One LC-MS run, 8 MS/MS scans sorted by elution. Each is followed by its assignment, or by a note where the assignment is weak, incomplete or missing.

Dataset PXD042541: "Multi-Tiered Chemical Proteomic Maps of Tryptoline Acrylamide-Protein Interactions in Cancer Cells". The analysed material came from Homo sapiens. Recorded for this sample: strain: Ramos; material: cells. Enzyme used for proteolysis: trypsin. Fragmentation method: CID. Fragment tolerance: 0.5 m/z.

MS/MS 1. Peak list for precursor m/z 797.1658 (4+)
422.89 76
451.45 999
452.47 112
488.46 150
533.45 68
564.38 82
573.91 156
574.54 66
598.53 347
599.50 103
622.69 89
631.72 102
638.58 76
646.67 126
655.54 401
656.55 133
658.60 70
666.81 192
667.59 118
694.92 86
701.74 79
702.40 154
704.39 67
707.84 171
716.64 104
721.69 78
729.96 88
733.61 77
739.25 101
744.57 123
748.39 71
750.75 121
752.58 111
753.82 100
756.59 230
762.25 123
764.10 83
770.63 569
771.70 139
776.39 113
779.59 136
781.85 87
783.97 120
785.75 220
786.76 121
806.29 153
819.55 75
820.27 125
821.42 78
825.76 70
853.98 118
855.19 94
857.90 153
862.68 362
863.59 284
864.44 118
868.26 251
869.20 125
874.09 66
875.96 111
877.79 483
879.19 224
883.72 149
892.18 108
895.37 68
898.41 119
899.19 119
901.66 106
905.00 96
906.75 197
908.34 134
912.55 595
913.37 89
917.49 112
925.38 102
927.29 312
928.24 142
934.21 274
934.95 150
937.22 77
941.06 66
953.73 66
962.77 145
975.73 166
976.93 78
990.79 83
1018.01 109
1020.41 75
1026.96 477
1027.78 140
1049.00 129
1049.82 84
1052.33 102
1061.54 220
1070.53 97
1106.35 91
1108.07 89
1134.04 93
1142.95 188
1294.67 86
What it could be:
1. [TMTpro]-VELSEINGDAGSNYINASYIDGFK[TMTpro] isolated at M+1 [0.75]
2. [TMTpro]-VELSEIN[Deamidated]GDAGSNYINASYIDGFK[TMTpro] [0.10]
3. [TMTpro]-VELSEINGDAGSN[Deamidated]YINASYIDGFK[TMTpro] [0.05]
Either deamidation, or the instrument picked a heavier isotope.
Source protein: Receptor-type tyrosine-protein phosphatase C (PTPRC, P08575)
Peak assignments, taking the likeliest candidate: {"451.45": "y1", "452.47": "y1 isotope", "533.45": "b2", "598.53": "y2", "599.50": "y2 isotope", "638.58": "y3-NH3", "655.54": "y3", "656.55": "y3 isotope", "733.61": "b4", "739.25": "b12 2+", "752.58": "y4-H2O", "770.63": "y4", "771.70": "y4 isotope", "862.68": "b5", "877.79": "b14 2+", "883.72": "y5", "927.29": "y14 2+", "934.21": "b15 2+", "953.73": "y15-H2O 2+", "962.77": "y15 2+", "975.73": "b6", "976.93": "b6 isotope", "1020.41": "y16 2+", "1026.96": "b17 2+"}

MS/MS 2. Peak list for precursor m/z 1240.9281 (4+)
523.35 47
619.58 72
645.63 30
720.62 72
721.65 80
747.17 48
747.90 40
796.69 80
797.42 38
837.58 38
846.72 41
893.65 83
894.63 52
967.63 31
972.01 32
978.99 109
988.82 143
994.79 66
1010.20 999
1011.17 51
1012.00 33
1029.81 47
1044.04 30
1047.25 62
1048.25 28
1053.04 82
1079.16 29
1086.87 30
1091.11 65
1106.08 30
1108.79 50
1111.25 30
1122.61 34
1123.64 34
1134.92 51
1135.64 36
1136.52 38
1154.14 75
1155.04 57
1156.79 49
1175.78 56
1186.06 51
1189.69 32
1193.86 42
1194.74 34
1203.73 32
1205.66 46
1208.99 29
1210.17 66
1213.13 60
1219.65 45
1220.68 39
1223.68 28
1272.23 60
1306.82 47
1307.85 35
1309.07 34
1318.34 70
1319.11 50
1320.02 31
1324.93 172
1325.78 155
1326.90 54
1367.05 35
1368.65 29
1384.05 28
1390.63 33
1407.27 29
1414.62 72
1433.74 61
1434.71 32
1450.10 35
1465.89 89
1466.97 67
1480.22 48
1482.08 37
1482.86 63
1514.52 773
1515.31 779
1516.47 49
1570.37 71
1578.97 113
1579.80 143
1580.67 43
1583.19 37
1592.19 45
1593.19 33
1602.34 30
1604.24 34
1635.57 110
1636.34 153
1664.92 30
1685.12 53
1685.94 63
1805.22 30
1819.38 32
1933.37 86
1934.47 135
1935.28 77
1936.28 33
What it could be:
1. [TMTpro]-AFGPSETN[Deamidated]ESPAVVLEPPVVSM[Oxidation]EVSEPHILETLK[TMTpro]PATK[TMTpro] isolated at M+1 [0.60]
2. [TMTpro]-AFGPSETNESPAVVLEPPVVSM[Oxidation]EVSEPHILETLK[TMTpro]PATK[TMTpro] isolated at M+2 [0.05]
Either deamidation, or the instrument picked a heavier isotope.
Peak assignments, taking the likeliest candidate: {"523.35": "b2", "720.62": "y4", "893.65": "b6", "894.63": "b6 isotope", "978.99": "y12 2+", "994.79": "b7", "1053.04": "y23 3+", "1134.92": "y5-H2O", "1367.05": "y7", "1805.22": "b15"}

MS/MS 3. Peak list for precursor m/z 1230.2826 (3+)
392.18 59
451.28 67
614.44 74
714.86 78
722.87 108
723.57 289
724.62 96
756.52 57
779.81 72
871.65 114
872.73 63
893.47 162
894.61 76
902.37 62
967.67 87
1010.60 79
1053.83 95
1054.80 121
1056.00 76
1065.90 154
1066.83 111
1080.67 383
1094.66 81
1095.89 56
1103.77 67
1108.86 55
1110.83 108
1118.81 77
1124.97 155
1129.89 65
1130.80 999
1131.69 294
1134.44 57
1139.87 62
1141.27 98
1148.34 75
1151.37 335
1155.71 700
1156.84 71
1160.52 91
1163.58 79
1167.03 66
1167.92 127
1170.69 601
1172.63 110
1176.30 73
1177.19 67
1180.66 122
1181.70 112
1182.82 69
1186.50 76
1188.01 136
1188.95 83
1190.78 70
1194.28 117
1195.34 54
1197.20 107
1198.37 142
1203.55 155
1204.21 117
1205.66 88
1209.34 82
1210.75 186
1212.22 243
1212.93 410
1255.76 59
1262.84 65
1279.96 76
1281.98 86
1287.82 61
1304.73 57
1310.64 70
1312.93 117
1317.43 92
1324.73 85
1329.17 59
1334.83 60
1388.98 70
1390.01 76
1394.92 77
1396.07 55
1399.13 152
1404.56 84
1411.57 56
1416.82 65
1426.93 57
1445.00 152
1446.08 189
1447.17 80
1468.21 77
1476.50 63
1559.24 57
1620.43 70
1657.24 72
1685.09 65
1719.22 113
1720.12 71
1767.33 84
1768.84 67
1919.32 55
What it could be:
1. [TMTpro]-NDLMDGDTLDFNFDNVLPNQSFPHSVK[TMTpro] isolated at M+1 [0.40]
2. [TMTpro]-NDLMDGDTLDFN[Deamidated]FDNVLPNQSFPHSVK[TMTpro] [0.10]
3. [TMTpro]-NDLMDGDTLDFNFDN[Deamidated]VLPNQSFPHSVK[TMTpro] [0.10]
4. [TMTpro]-NDLMDGDTLDFNFDNVLPN[Deamidated]QSFPHSVK[TMTpro] [0.05]
Either deamidation, or the instrument picked a heavier isotope.
Peak assignments, taking the likeliest candidate: {"451.28": "y1", "779.81": "y11 2+", "871.65": "y5", "872.73": "y5 isotope", "893.47": "b5", "894.61": "b5 isotope", "902.37": "b13 2+", "1170.69": "b18 2+", "1262.84": "b9-NH3", "1279.96": "b9", "1394.92": "b10", "1396.07": "b10 isotope", "1426.93": "y10-H2O", "1445.00": "y10", "1657.24": "y12"}

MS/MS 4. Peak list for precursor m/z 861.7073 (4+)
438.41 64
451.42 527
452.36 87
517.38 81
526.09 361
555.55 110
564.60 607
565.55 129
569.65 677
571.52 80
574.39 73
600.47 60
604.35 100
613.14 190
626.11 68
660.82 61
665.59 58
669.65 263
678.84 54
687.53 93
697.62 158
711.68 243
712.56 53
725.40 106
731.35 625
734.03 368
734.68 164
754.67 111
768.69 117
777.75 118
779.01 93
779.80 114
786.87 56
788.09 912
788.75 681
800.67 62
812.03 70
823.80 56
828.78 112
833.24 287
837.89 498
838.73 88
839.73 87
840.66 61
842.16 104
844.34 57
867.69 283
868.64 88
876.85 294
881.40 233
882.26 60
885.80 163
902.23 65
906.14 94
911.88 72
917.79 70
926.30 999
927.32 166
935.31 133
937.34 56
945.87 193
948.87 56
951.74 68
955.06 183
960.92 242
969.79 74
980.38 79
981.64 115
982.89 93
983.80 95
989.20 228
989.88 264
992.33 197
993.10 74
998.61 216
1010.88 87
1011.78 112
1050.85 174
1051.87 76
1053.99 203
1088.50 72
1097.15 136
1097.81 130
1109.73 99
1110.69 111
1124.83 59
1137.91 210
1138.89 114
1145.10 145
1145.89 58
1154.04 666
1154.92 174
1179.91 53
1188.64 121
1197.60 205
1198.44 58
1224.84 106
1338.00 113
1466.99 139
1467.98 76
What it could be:
1. [TMTpro]-DNYGLNQDLESESVNPILSPNQFLK[TMTpro] isolated at M+1 [0.50]
2. [TMTpro]-DNYGLN[Deamidated]QDLESESVNPILSPNQFLK[TMTpro] [0.20]
3. [TMTpro]-DNYGLNQDLESESVN[Deamidated]PILSPNQFLK[TMTpro] [0.10]
4. [TMTpro]-DNYGLNQ[Deamidated]DLESESVNPILSPNQFLK[TMTpro] [0.05]
Either deamidation, or the instrument picked a heavier isotope.
Source protein: Abnormal spindle-like microcephaly-associated protein (ASPM, Q8IZT6)
Peak assignments, taking the likeliest candidate: {"451.42": "y1", "452.36": "y1 isotope", "526.09": "y6 2+", "564.60": "y2", "565.55": "y2 isotope", "569.65": "y7 2+", "626.11": "y8 2+", "669.65": "a3 or b9 2+", "697.62": "b3", "711.68": "y3", "712.56": "y3 isotope", "731.35": "y10 2+", "734.03": "b10 2+", "754.67": "b4", "788.09": "y11 2+", "833.24": "b12-H2O 2+", "837.89": "y12 2+", "842.16": "b12 2+", "867.69": "b5", "868.64": "b5 isotope", "881.40": "y13 2+", "885.80": "b13 2+", "926.30": "b14-H2O 2+", "935.31": "b14 2+", "945.87": "y14 2+", "981.64": "b6", "989.20": "y15 2+", "992.33": "b15 2+", "1050.85": "y6", "1051.87": "y6 isotope", "1053.99": "y16 2+", "1097.15": "b17 2+", "1109.73": "b7", "1137.91": "y7", "1138.89": "y7 isotope", "1154.04": "b18 2+", "1224.84": "b8", "1338.00": "b9", "1466.99": "b10", "1467.98": "b10 isotope"}

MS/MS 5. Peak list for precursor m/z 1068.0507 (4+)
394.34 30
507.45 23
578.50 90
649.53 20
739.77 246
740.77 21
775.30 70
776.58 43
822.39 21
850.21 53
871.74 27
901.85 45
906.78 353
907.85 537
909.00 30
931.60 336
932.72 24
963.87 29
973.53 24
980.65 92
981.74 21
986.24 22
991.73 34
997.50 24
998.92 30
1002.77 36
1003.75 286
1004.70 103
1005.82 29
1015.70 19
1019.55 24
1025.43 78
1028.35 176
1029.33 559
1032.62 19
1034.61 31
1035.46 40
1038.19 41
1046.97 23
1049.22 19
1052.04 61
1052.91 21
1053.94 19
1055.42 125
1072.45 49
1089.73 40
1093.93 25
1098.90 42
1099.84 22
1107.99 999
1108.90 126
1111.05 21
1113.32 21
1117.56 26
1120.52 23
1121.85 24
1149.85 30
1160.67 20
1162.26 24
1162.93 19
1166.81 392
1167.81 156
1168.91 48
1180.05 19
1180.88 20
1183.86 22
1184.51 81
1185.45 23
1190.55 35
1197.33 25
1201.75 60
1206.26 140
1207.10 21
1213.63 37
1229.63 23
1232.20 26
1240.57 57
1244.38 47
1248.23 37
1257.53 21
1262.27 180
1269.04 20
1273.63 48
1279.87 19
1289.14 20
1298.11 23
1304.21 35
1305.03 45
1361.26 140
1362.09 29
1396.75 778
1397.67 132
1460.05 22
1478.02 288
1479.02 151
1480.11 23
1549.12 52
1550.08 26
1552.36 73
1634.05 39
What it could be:
1. [TMTpro]-AAVDDYPLPSHLDLPSFAPPAQLAPTIYPSEEGVTER isolated at M+1 [0.30]
2. [TMTpro]-AAVDDYPLPSHLDLPSFAPPAQ[Deamidated]LAPTIYPSEEGVTER [0.25]
Either deamidation, or the instrument picked a heavier isotope.
Peak assignments, taking the likeliest candidate: {"739.77": "y13 2+", "776.58": "b5", "906.78": "y8", "1003.75": "y9", "1004.70": "y9 isotope", "1028.35": "y19 2+", "1107.99": "b18 2+", "1149.85": "b8", "1166.81": "y10", "1167.81": "y10 isotope", "1240.57": "b21 2+", "1279.87": "y11", "1478.02": "y13", "1479.02": "y13 isotope", "1549.12": "y14", "1550.08": "y14 isotope"}

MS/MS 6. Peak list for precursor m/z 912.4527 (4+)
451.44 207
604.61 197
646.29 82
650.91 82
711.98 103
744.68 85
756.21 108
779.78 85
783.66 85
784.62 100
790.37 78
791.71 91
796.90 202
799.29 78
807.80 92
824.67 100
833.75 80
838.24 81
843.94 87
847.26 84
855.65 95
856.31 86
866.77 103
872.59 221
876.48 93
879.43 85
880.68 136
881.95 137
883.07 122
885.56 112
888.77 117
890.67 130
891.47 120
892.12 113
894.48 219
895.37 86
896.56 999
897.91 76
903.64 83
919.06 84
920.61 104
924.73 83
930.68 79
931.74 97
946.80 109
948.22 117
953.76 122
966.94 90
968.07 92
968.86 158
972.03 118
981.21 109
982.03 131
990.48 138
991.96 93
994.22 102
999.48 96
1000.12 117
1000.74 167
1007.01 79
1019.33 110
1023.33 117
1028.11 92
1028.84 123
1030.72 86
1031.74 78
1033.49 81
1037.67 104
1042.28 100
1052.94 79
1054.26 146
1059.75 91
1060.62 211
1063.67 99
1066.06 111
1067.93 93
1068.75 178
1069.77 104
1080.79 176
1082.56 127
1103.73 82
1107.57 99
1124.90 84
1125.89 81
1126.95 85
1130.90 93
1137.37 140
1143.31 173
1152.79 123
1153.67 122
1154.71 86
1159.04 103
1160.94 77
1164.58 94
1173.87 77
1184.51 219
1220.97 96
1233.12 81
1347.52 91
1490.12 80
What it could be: unassigned

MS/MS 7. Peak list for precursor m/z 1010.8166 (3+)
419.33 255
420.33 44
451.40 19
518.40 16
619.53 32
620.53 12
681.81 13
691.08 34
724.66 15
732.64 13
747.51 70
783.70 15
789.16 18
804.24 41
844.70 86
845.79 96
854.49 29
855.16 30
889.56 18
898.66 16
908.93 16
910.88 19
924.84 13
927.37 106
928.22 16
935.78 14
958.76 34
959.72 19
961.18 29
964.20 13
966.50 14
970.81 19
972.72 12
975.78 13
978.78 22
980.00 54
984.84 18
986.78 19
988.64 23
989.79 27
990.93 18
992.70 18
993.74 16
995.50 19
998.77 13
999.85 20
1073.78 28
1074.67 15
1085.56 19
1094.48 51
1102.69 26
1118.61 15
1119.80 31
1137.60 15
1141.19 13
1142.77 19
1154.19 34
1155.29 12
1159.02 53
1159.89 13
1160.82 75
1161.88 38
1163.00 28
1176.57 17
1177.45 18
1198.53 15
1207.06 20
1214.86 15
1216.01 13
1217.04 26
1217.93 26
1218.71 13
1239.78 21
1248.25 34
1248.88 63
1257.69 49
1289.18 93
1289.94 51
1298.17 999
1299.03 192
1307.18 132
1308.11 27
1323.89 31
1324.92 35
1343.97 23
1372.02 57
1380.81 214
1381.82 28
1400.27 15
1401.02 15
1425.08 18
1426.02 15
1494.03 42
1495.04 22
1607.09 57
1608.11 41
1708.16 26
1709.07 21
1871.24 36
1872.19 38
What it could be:
1. [TMTpro]-SFDEN[Deamidated]GFDYLLTYSDNPQTVFPR [0.95]
Modifications: a TMTpro tag on the N-terminus and deamidation on N5 | Matched intensity: 35% | Source protein: StAR-related lipid transfer protein 7, mitochondrial (STARD7, Q9NQZ5)
Peak assignments: {"419.33": "y3", "420.33": "y3 isotope", "619.53": "y5", "620.53": "y5 isotope", "804.24": "b11 2+", "844.70": "y7", "845.79": "b12-H2O 2+", "927.37": "b13-H2O 2+", "958.76": "y8", "959.72": "y8 isotope", "1073.78": "y9", "1074.67": "y9 isotope", "1094.48": "b16 2+", "1102.69": "b7", "1160.82": "y10", "1161.88": "y10 isotope", "1217.93": "b8", "1248.25": "b19-H2O 2+", "1323.89": "y11", "1380.81": "b9", "1381.82": "b9 isotope", "1494.03": "b10", "1495.04": "b10 isotope", "1607.09": "b11", "1608.11": "b11 isotope", "1708.16": "b12", "1709.07": "b12 isotope", "1871.24": "b13", "1872.19": "b13 isotope"}

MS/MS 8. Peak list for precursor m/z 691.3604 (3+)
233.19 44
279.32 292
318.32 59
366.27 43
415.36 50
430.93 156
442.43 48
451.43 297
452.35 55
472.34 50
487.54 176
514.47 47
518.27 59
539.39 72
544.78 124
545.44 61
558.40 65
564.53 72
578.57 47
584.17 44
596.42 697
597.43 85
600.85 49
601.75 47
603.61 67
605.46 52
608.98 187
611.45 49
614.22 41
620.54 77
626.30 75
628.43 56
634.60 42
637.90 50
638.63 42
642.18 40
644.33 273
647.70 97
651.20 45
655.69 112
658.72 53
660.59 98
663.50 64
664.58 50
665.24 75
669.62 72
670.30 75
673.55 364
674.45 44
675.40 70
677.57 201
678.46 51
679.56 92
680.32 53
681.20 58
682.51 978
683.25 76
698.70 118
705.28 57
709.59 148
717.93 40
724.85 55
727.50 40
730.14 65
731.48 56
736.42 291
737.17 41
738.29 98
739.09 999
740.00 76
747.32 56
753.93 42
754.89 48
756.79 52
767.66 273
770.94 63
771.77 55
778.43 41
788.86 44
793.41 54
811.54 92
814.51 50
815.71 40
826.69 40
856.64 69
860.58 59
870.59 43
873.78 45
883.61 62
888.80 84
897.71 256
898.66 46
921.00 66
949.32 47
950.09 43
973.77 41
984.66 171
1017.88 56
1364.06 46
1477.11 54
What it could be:
1. [TMTpro]-ANLQELDQFLGPYPY [0.90]
Modifications: a TMTpro tag on the N-terminus | Matched intensity: 50% | Source protein: Protein AAR2 homolog (AAR2, Q9Y312)
Peak assignments: {"279.32": "y2", "430.93": "b5 2+", "442.43": "y3", "487.54": "b6 2+", "539.39": "y4", "544.78": "b7 2+", "596.42": "y5", "597.43": "y5 isotope", "603.61": "b3", "608.98": "b8 2+", "673.55": "b9-H2O 2+", "682.51": "b9 2+", "709.59": "y6", "731.48": "b4", "739.09": "b10 2+", "767.66": "b11 2+", "856.64": "y7", "860.58": "b5", "888.80": "b13-H2O 2+", "897.71": "b13 2+", "973.77": "b6", "984.66": "y8"}